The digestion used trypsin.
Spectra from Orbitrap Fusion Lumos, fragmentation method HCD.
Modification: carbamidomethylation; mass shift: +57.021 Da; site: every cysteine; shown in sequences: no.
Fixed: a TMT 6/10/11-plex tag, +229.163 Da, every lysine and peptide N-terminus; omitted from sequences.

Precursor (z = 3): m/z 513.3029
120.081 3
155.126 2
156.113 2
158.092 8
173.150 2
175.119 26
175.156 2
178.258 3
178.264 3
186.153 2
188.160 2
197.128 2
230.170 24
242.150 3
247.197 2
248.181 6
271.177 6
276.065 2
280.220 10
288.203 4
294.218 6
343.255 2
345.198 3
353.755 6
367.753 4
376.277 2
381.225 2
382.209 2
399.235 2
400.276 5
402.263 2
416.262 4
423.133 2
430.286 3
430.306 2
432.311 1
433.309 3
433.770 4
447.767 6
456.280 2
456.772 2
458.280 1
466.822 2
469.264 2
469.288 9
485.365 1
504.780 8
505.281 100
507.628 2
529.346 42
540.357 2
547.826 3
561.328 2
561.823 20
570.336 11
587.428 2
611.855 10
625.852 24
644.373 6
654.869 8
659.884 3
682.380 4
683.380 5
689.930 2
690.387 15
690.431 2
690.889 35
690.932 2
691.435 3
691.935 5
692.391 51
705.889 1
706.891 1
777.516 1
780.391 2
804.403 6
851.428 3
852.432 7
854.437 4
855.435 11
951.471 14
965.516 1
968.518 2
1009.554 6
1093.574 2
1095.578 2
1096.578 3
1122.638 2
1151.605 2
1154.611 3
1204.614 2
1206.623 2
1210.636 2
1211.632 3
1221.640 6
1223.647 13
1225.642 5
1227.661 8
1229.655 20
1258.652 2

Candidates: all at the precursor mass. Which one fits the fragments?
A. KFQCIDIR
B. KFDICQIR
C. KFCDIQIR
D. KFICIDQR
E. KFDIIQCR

The answer is C. b and y ions with a match: 8 for A, 12 for B, 16 for C, 6 for D and 7 for E.

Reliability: 99%
Assignments: y1 +R = 175.119 | y2 +I = 288.203 | y3 +Q = 416.262 | y4 +I = 529.346 | y5 +D = 644.373 | y6 +C = 804.403 | y7 +F = 951.471 | b1 +K = 587.428 | b1++ = 294.218 | b2++ +F = 367.753 | b3++ +C = 447.767 | b4 +D = 1009.554 | b4++ = 505.281 | b5 +I = 1122.638 | b5++ = 561.823 | b6++ +Q = 625.852 | y1-NH3 = 158.092 | y2-NH3 = 271.177 | y3-NH3 = 399.235 | precursor-NH3+++ = 507.628 | IQ internal = 242.150 | CD internal = 276.065 | FCD internal = 423.133 | immonium F = 120.081 | tag ion = 230.170